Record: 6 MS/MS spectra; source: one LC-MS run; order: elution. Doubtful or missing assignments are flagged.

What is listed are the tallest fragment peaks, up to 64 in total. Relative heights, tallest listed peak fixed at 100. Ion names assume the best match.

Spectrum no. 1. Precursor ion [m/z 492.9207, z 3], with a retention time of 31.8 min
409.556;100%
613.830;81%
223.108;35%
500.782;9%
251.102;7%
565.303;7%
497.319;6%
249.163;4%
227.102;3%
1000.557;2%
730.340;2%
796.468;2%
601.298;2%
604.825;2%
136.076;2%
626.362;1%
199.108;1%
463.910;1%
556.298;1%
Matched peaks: y4 at 497.319, y4 2+ at 249.163, y5 at 626.362, y7 at 796.468, y9 at 1000.557, y9 2+ at 500.782, y10 2+ at 565.303, y11 2+ at 613.830, y11 3+ at 409.556, y12 3+ at 463.910, b2 at 251.102, y10-H2O 2+ at 556.298, y11-H2O 2+ at 604.825, a2 at 223.108, internal-PE-CO at 199.108, internal-PE at 227.102, internal-PEGFGL at 601.298, imm Y at 136.076
First choice: SYPEGFGLEPKPR, 0.99

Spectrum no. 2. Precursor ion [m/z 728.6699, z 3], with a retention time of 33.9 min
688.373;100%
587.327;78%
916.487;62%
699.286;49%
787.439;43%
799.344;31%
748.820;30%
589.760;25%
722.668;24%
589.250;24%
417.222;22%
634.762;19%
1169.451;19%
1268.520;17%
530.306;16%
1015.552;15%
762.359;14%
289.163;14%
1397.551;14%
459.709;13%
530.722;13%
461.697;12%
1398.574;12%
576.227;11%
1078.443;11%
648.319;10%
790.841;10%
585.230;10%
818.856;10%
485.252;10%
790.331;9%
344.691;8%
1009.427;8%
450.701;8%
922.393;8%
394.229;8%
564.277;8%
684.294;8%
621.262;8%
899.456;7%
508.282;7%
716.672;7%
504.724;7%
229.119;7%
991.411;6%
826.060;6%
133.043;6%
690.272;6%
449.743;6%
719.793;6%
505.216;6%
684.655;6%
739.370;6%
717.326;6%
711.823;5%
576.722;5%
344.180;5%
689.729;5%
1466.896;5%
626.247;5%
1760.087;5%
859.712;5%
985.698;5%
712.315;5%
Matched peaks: y2 at 289.163, y3 at 417.222, y4 at 530.306, y5 at 587.327, y6 at 688.373, y6 2+ at 344.691, y7 at 787.439, y7 2+ at 394.229, y8 at 916.487, y9 at 1015.552, y9 2+ at 508.282, y12 2+ at 711.823, b4 at 485.252, b5 at 648.319, b6 at 762.359, b7 at 922.393, b7 2+ at 461.697, b8 at 1009.427, b8 2+ at 505.216, b9 at 1169.451, b9 2+ at 585.230, b10 at 1268.520, b10 2+ at 634.762, b11 at 1397.551, b11 2+ at 699.286, b12 2+ at 748.820, b13 2+ at 799.344, y8-NH3 at 899.456, y8-H2O 2+ at 449.743, b8-H2O at 991.411, b9-H2O 2+ at 576.227, b9-NH3 2+ at 576.722, b10-NH3 2+ at 626.247, b13-H2O 2+ at 790.331, b14-H2O 2+ at 818.856, p-H2O 3+ at 722.668, internal-VE at 229.119, imm C(cam) at 133.043
First choice: HTVFYNC[Carbamidomethyl]SC[Carbamidomethyl]VEVTGLQNR, 0.99

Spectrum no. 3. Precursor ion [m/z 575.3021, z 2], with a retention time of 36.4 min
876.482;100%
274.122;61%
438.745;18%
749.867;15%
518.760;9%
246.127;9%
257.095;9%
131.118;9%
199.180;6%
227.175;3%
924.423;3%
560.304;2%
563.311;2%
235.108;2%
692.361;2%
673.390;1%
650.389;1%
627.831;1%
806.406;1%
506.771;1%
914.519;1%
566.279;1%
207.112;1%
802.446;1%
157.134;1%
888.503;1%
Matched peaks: y6 at 650.389, y8 at 876.482, y8 2+ at 438.745, y9 2+ at 518.760, b2 at 274.122, a2 at 246.127
First choice: LC[Carbamidomethyl]PEGLYGIK, 0.90

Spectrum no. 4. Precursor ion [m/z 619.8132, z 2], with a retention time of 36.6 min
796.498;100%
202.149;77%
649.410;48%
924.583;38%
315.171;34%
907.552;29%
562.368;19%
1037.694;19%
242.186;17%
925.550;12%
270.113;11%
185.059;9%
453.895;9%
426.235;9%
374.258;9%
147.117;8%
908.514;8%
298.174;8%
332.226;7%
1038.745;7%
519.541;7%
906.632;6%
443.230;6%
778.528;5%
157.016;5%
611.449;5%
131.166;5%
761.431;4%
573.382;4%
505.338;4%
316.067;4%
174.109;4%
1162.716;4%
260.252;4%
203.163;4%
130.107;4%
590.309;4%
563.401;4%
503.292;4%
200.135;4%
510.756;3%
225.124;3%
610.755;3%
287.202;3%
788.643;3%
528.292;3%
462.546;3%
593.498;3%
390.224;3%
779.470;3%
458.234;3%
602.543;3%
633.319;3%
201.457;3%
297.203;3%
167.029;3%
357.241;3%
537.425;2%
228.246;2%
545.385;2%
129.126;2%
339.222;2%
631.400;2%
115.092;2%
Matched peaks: b3 at 315.171, b4 at 443.230, y2-H2O at 242.186, y9-NH3 2+ at 510.756, b2-NH3 at 185.059
First choice: SNLQFSGMNIK, 0.60

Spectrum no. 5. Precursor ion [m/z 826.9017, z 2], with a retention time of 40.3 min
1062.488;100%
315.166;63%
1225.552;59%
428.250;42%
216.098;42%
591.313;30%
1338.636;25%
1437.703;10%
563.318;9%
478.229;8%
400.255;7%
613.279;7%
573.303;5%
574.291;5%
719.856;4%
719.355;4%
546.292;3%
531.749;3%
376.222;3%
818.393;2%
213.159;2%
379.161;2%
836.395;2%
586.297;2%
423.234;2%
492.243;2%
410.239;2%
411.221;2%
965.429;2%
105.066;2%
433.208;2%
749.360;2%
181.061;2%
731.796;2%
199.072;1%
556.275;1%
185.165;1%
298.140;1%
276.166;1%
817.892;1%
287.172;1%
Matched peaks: y2 at 276.166, y3 at 423.234, y4 at 586.297, y5 at 749.360, y6 at 836.395, y7 at 965.429, y8 at 1062.488, y8 2+ at 531.749, y9 at 1225.552, y9 2+ at 613.279, y10 at 1338.636, y11 at 1437.703, y11 2+ at 719.355, b2 at 216.098, b3 at 315.166, b4 at 428.250, b5 at 591.313, b2-NH3 at 199.072, b3-NH3 at 298.140, b4-H2O at 410.239, b4-NH3 at 411.221, b5-H2O at 573.303, b5-NH3 at 574.291, a3 at 287.172, a4 at 400.255, a5 at 563.318, p-H2O 2+ at 817.892, p-NH3 2+ at 818.393, internal-VI-CO at 185.165, internal-VI at 213.159, internal-VIY at 376.222, y11 2+ M+1 at 719.856
First choice: SQVIYPESYYFTR, 0.99

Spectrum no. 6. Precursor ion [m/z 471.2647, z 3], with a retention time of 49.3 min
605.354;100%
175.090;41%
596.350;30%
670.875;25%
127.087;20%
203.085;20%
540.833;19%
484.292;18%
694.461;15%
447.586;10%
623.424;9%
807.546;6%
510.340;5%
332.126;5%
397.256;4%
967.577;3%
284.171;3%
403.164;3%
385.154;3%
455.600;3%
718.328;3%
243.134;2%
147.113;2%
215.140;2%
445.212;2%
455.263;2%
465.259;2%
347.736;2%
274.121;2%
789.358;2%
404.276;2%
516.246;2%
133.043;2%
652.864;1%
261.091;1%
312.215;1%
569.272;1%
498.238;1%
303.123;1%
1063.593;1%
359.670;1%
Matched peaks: y1 at 147.113, y2 at 284.171, y3 at 397.256, y4 at 510.340, y5 at 623.424, y5 2+ at 312.215, y6 at 694.461, y6 2+ at 347.736, y7 at 807.546, y7 2+ at 404.276, y8 at 967.577, y8 2+ at 484.292, y9 2+ at 540.833, y10 2+ at 605.354, y11 2+ at 670.875, y11 3+ at 447.586, b2 at 203.085, b3 at 332.126, b4 at 445.212, b6 at 718.328, b7 at 789.358, y10-H2O 2+ at 596.350, a2 at 175.090, p-H2O 3+ at 465.259, internal-EL-CO at 215.140, internal-EL at 243.134, internal-ME at 261.091, internal-LC[Carbamidomethyl] at 274.121, internal-ELC[Carbamidomethyl]-H2O at 385.154, internal-ELC[Carbamidomethyl] at 403.164, internal-ELC[Carbamidomethyl]L at 516.246, imm C(cam) at 133.043
First choice: AMELC[Carbamidomethyl]LALLLHK, 0.99

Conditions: Sample details: run type: standard. MS/MS fragmentation: HCD. Origin: chemical peptide synthesis.